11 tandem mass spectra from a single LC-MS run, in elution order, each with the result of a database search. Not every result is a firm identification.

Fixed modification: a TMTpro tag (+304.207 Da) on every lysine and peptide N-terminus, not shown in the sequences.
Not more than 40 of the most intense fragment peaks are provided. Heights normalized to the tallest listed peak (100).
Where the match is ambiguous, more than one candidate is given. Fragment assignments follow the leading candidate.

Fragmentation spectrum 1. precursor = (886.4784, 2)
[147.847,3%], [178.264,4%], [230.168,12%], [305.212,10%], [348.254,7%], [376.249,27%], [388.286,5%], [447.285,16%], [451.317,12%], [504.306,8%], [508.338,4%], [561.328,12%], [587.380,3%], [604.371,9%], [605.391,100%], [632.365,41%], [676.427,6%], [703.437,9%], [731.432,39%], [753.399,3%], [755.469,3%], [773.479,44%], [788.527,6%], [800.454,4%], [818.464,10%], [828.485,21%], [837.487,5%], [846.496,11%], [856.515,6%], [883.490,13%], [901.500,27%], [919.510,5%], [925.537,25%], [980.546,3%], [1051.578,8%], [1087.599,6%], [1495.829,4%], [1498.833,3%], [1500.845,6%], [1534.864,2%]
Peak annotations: 605.391: y3+, 773.479: y5+, 632.365: b5+, 731.432: b6+, 376.249: b1+, 901.500: b8-H3PO4+, 447.285: b2+, 451.317: y1+, 561.328: b4+, 818.464: b7+, 305.212: intact tag, 604.371: a5+, 703.437: a6+, 504.306: b3+, 348.254: a1+, 676.427: y4+, 856.515: y6-H3PO4+, 837.487: p-H3PO4++, 508.338: y2+, 800.454: b7-H2O+, 587.380: y3-H2O+
Top hit: AAGGAVST[Phospho]PAPGK - secure, 99%
Explained intensity: 74% | Order not fixed by the main ion series: none

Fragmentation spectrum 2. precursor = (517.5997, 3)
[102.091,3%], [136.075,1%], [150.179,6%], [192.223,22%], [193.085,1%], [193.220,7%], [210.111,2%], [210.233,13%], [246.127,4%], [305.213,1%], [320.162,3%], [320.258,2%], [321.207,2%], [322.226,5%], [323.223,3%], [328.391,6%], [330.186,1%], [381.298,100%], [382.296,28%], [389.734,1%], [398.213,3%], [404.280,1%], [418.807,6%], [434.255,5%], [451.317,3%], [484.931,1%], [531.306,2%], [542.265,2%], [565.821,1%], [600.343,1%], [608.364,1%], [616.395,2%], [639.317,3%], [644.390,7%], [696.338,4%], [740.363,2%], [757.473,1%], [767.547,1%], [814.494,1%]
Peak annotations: 644.390: b3+, 434.255: b1+, 696.338: y8-H3PO4+, 398.213: y4-H2O+, 320.162: y7-H3PO4++, 639.317: y7-H3PO4+, 542.265: y6-H3PO4+, 616.395: a3+, 531.306: b2+, 814.494: b5+, 757.473: b4+, 305.213: intact tag
Top hit: EPLLGPGS[Phospho]PGSR - uncertain, 45%; alternatively EPLLGPGSPGS[Phospho]R - uncertain, 40%
The site of the modification is ambiguous.

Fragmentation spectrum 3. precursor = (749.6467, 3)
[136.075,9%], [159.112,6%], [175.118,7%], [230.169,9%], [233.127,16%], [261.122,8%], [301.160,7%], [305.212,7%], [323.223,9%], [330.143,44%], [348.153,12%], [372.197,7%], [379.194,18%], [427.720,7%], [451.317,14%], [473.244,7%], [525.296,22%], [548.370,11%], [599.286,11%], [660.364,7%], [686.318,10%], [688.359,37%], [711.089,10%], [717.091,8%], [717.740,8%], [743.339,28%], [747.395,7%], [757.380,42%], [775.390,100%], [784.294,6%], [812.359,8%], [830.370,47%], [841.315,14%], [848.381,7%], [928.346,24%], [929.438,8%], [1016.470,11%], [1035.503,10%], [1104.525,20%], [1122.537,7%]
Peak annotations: 775.390: b4+, 330.143: internal YSP-H2O, 757.380: b4-H2O+, 688.359: b3+, 928.346: y10-H3PO4+, 525.296: b2+, 1104.525: b7-H2O+, 233.127: internal PY-CO, 841.315: y9-H3PO4+, 348.153: internal YSP, 1035.503: b6+, 136.075: Imm-Y, 261.122: internal PY, 301.160: y3-H3PO4+, 473.244: y5-H3PO4+, 747.395: a4+, 660.364: a3+, 305.212: intact tag, 175.118: y1+, 372.197: y4-H3PO4+, 1122.537: b7+, 784.294: y8-H3PO4+
Top hit: GYYSPYSVSGSGS[Phospho]TAGS[Phospho]R - uncertain, 55%; alternatively GYYSPYSVSGS[Phospho]GSTAGS[Phospho]R - uncertain, 40%
The site of the modification is ambiguous.

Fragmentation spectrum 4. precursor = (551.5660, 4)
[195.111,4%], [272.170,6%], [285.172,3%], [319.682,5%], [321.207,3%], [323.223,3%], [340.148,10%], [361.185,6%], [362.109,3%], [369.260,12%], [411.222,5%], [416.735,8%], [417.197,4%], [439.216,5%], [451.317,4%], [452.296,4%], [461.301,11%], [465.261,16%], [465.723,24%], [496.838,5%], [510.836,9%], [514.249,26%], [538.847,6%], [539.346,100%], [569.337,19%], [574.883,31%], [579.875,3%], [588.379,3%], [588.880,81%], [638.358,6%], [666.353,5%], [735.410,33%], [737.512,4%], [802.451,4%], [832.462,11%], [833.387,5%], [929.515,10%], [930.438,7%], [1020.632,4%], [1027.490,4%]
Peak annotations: 539.346: b5++, 588.880: b6++, 735.410: y7-H3PO4+, 514.249: y9++, 465.723: y8++, 569.337: y5+, 465.261: y9-H3PO4++, 369.260: b1++, 461.301: b3++, 832.462: y8-H3PO4+, 929.515: y9-H3PO4+, 510.836: b4++, 416.735: y8-H3PO4++, 930.438: y8+, 638.358: y6-H3PO4+, 272.170: y2+, 833.387: y7+, 319.682: y6-H3PO4++, 195.111: internal PP, 452.296: b3-H2O++, 417.197: y7++, 737.512: b1+, 1027.490: y9+, 579.875: b6-H2O++, 285.172: y5++, 362.109: internal PPS[Phospho]
Top hit: KPSVGVPPPS[Phospho]PSLPR - secure, 99%
Explained intensity: 82% | Order not fixed by the main ion series: P2-S3, P9-S10, P11-L13, P14-R15

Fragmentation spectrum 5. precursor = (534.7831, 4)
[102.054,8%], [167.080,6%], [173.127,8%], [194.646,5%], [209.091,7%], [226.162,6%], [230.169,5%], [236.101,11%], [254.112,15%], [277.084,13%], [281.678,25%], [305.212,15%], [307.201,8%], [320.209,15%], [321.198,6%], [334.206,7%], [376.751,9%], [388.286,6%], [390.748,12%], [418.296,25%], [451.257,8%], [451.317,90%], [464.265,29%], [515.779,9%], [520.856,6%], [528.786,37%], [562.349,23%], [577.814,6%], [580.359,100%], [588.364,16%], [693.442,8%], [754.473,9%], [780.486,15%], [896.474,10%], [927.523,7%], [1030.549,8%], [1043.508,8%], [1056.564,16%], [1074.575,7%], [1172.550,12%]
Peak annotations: 580.359: y2+, 451.317: y1+, 281.678: y2-H2O++, 418.296: b1+, 562.349: y2-H2O+, 588.364: b3-H3PO4+, 305.212: intact tag, 277.084: internal M[Oxidation]E, 1172.550: b7+, 896.474: b5+, 102.054: Imm-E, 693.442: y3+, 1043.508: b6+, 1074.575: b7-H3PO4+, 226.162: y1++
Top hit: ITS[Phospho]PLM[Oxidation]EPSSIEK - probable, 85%; alternatively IT[Phospho]SPLM[Oxidation]EPSSIEK - outside chance, 10%
The site of the modification is ambiguous.
Explained intensity: 58% | Order not fixed by the main ion series: T2-L5, P8-S10

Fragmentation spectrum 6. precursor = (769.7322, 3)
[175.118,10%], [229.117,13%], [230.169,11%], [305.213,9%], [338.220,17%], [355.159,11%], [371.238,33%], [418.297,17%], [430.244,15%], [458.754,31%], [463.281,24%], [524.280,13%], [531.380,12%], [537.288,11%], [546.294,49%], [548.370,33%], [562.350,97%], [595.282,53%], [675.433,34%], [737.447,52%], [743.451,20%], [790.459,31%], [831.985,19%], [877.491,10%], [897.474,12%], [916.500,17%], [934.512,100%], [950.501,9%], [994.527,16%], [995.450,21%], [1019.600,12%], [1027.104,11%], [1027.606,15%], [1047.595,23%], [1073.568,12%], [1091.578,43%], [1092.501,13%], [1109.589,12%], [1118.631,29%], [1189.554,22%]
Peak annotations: 934.512: b7+, 562.350: b3+, 595.282: y11++, 546.294: y11-H3PO4++, 1091.578: y11-H3PO4+, 675.433: b4+, 371.238: y3+, 790.459: b5+, 1118.631: b9+, 463.281: b2+, 1047.595: b8+, 1189.554: y11+, 995.450: y9+, 916.500: b7-H2O+, 994.527: y10-H3PO4+, 1092.501: y10+, 229.117: internal LD, 897.474: y9-H3PO4+, 1019.600: a8+, 355.159: internal PGEA, 877.491: b6+, 175.118: y1+, 305.213: intact tag
Top hit: SAVLDSGLAPPGEAVTS[Phospho]PVR - favoured, 80%; alternatively SAVLDSGLAPPGEAVT[Phospho]SPVR - outside chance, 10%
The site of the modification is ambiguous.

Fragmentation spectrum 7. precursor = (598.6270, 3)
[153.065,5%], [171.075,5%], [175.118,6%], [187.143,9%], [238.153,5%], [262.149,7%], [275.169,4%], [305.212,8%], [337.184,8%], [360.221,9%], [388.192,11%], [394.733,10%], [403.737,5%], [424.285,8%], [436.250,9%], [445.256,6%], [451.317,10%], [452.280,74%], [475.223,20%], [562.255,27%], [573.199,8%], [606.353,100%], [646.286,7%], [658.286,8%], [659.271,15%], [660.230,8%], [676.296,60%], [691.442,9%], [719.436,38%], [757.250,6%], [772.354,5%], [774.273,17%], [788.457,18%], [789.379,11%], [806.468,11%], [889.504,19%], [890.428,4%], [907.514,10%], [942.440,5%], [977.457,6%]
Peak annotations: 606.353: b3+, 452.280: b1+, 676.296: y7-H3PO4+, 719.436: b4+, 562.255: y6-H3PO4+, 475.223: y5-H3PO4+, 889.504: b6-H2O+, 788.457: b5-H2O+, 774.273: y7+, 806.468: b5+, 388.192: y4-H3PO4+, 789.379: y8-H3PO4+, 907.514: b6+, 691.442: a4+, 305.212: intact tag, 573.199: y5+, 660.230: y6+, 424.285: a1+, 262.149: y2+, 757.250: y7-NH3+, 175.118: y1+, 977.457: y10-H3PO4+, 890.428: y9-H3PO4+
Top hit: FPGLSTLNSSGS[Phospho]SR - probable, 85%; alternatively FPGLSTLNSSGSS[Phospho]R - outside chance, 10%
The site of the modification is ambiguous.
Explained intensity: 80% | Order not fixed by the main ion series: P2-G3, S10-S12

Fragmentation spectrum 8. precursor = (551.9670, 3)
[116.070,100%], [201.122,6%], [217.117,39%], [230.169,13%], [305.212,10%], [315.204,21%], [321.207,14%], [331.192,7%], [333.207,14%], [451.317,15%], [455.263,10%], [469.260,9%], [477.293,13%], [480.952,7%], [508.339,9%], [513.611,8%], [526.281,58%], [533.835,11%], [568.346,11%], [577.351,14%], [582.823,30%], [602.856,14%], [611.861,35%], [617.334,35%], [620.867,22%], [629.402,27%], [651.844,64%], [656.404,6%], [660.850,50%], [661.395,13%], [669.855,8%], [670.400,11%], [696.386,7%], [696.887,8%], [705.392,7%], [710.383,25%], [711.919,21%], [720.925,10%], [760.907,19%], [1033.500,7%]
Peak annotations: 116.070: y1+, 526.281: b6++, 660.850: b9-H2O++, 217.117: y2+, 617.334: b8-H2O++, 582.823: b7++, 629.402: b3-H3PO4+, 710.383: b10-H2O++, 620.867: b9-H3PO4++, 315.204: b3-H3PO4++, 760.907: b11-H2O++, 577.351: b8-H3PO4++, 477.293: b6-H3PO4++, 533.835: b7-H3PO4++, 670.400: b10-H3PO4++, 720.925: b11-H3PO4++, 305.212: intact tag, 469.260: b5++, 669.855: b9++, 201.122: internal LS
Top hit: RVS[Phospho]PLNLSSVTP - secure, 98%
Explained intensity: 64% | Order not fixed by the main ion series: R1-L5

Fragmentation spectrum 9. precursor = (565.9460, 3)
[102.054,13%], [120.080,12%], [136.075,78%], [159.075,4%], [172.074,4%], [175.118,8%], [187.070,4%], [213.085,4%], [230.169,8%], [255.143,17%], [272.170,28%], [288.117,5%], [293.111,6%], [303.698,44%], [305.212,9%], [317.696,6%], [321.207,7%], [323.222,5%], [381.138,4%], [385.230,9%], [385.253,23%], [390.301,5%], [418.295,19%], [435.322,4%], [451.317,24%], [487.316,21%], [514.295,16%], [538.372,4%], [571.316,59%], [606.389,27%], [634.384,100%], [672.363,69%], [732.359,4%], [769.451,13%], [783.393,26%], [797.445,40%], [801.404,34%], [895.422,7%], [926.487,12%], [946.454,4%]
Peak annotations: 634.384: b3-H3PO4+, 136.075: Imm-Y, 672.363: y6+, 571.316: y5+, 797.445: b4-H3PO4+, 801.404: y7+, 272.170: y2+, 783.393: y7-H2O+, 385.253: y3+, 487.316: b2-H3PO4+, 418.295: b1+, 255.143: y2-NH3+, 514.295: y4+, 102.054: Imm-E, 926.487: b5-H3PO4+, 120.080: Imm-F, 305.212: intact tag, 175.118: y1+, 895.422: b4+, 293.111: internal YE, 390.301: a1+, 288.117: internal ETG, 946.454: y8-H2O+, 159.075: internal TG, 732.359: b3+, 187.070: internal GE
Top hit: LS[Phospho]FYETGEIPR - secure, 99%
Explained intensity: 79% | Order not fixed by the main ion series: S2-F3

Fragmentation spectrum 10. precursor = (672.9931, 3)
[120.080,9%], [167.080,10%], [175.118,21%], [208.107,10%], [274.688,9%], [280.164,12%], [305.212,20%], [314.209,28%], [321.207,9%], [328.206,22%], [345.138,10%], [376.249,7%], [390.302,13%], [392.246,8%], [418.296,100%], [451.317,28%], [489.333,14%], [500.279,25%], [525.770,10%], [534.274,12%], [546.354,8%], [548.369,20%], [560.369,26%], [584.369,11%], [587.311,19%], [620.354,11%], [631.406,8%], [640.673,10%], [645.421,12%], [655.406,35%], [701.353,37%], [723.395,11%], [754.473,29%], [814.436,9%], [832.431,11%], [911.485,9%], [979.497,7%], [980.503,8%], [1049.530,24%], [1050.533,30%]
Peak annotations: 418.296: b1+, 701.353: y6+, 655.406: b4-H3PO4+, 754.473: b5-H3PO4+, 500.279: y4+, 175.118: y1+, 305.212: intact tag, 587.311: y5+, 390.302: a1+, 534.274: y10-H3PO4++, 584.369: b3-H3PO4+, 911.485: y8+, 814.436: y7+, 980.503: y9-H3PO4+
Top hit: IPS[Phospho]AVSS[Phospho]PLNSPLDR - probable, 90%
Explained intensity: 49% | Order not fixed by the main ion series: P2-S7, P12-D14

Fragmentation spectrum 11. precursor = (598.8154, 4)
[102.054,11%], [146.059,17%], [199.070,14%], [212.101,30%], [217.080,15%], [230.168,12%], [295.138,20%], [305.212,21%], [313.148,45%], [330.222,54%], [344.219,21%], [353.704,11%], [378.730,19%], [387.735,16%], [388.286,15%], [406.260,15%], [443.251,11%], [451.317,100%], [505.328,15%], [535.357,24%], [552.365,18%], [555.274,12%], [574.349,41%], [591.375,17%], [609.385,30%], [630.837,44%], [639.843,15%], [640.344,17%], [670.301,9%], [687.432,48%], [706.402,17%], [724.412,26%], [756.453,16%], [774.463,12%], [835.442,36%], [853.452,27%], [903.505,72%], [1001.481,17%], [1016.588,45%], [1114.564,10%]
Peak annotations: 451.317: y1+, 903.505: b6-H3PO4+, 687.432: b4-H3PO4+, 1016.588: b7-H3PO4+, 313.148: internal PNT, 630.837: y9-H2O++, 574.349: b3-H3PO4+, 835.442: y5-H2O+, 609.385: y3+, 212.101: internal PN, 853.452: y5+, 724.412: y4+, 305.212: intact tag, 295.138: internal PNT-H2O, 552.365: y2+, 591.375: y3-H2O+, 640.344: y9++ M+1, 1001.481: b6+, 706.402: y4-H2O+, 406.260: b1+, 639.843: y9++, 217.080: internal SE, 505.328: b2+, 199.070: internal SE-H2O, 774.463: b5-H3PO4+, 555.274: internal PNTLE, 102.054: Imm-E, 443.251: internal ISEI, 353.704: y4-H2O++, 1114.564: b7+, 670.301: internal PNTLED
Top hit: TVS[Phospho]ISEIPNTLEDGTK - secure, 98%
Explained intensity: 81% | Order not fixed by the main ion series: S3-E6, P8-L11

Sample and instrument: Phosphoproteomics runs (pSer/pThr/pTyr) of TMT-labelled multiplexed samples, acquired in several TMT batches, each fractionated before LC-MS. Sample details: fraction: 7. Protease used: trypsin. Fragmentation used: HCD.